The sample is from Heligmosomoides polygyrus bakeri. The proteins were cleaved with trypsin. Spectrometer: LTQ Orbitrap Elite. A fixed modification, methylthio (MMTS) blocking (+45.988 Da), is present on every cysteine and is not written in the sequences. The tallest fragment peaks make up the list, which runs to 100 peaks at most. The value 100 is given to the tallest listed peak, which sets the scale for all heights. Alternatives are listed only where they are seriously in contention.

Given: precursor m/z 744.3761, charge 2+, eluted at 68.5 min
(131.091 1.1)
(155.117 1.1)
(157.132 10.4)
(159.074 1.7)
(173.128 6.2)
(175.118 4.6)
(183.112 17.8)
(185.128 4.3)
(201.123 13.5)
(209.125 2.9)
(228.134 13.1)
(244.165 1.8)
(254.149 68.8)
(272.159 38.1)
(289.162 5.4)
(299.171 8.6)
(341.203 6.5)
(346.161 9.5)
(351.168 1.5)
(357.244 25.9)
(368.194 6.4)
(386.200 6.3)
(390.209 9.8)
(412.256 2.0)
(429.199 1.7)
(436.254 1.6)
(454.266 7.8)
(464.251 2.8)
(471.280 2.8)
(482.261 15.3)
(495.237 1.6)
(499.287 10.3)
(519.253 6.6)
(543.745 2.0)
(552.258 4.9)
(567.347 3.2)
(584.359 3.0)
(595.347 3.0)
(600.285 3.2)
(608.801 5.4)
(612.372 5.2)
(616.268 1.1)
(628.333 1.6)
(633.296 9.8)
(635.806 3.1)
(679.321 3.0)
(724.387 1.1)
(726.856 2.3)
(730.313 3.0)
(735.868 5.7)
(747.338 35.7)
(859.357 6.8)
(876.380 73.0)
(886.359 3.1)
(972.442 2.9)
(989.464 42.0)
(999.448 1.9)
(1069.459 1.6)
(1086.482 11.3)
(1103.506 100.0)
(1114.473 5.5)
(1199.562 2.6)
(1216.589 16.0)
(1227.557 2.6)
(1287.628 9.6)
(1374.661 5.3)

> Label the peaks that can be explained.
mz,ion
175.118,y1
289.162,y2
390.209,y3
519.253,y4
633.296,y5
747.338,y6
876.380,y7
989.464,y8
495.237,y8^2+
1103.506,y9
552.258,y9^2+
1216.589,y10
608.801,y10^2+
1287.628,y11
1374.661,y12
201.123,b2
272.159,b3
499.287,b5
612.372,b6
616.268,y5-NH3
730.313,y6-NH3
859.357,y7-NH3
972.442,y8-NH3
1086.482,y9-NH3
543.745,y9-NH3^2+
1199.562,y10-NH3
600.285,y10-NH3^2+
635.806,y11-NH3^2+
679.321,y12-NH3^2+
183.112,b2-H2O
254.149,b3-H2O
482.261,b5-NH3
595.347,b6-NH3
724.387,b7-NH3
173.128,a2
244.165,a3
735.868,prec-NH3^2+
157.132,AI-CO internal
185.128,AI internal
228.134,IN internal
299.171,AIN internal
412.256,AINL internal

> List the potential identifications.
LSAINLENNETNR
Reliability: 99%